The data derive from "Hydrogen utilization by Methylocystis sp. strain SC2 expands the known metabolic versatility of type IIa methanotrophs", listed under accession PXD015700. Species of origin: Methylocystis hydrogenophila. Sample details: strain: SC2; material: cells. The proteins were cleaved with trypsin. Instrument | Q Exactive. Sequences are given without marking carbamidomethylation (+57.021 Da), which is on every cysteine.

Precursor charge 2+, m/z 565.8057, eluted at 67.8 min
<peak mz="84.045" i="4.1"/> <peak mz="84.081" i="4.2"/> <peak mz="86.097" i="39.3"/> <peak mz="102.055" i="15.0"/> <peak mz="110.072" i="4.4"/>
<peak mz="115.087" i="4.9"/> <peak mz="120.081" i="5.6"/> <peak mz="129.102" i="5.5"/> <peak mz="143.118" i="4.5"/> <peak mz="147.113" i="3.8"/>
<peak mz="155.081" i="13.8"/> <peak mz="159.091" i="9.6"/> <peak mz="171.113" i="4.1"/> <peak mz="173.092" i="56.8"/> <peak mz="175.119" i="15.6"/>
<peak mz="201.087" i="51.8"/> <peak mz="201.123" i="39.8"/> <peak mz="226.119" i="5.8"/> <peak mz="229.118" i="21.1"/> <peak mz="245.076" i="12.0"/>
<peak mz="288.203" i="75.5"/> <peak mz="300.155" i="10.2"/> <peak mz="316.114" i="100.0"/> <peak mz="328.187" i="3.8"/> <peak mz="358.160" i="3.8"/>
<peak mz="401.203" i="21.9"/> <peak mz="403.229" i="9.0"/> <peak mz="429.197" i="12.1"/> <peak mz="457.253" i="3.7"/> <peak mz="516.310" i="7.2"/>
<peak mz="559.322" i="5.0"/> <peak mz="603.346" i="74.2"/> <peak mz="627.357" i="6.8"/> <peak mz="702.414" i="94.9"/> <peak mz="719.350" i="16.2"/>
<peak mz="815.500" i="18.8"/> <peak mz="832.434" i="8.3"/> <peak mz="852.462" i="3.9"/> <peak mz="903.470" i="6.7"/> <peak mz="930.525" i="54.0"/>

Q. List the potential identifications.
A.
* AEDIVSIDLR [99%]

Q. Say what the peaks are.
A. {"84.045": "imm(E-H2O)", "86.097": "imm(L/I)", "102.055": "imm(E)", "173.092": "a2", "175.119": "y1", "201.087": "b2", "201.123": "internal SI", "229.118": "internal DI", "245.076": "internal ED", "288.203": "y2", "316.114": "b3", "328.187": "internal DIV", "358.160": "internal EDI", "401.203": "a4", "403.229": "y3", "429.197": "b4", "457.253": "y8-NH3²⁺", "516.310": "y4", "603.346": "y5", "702.414": "y6", "815.500": "y7", "930.525": "y8"}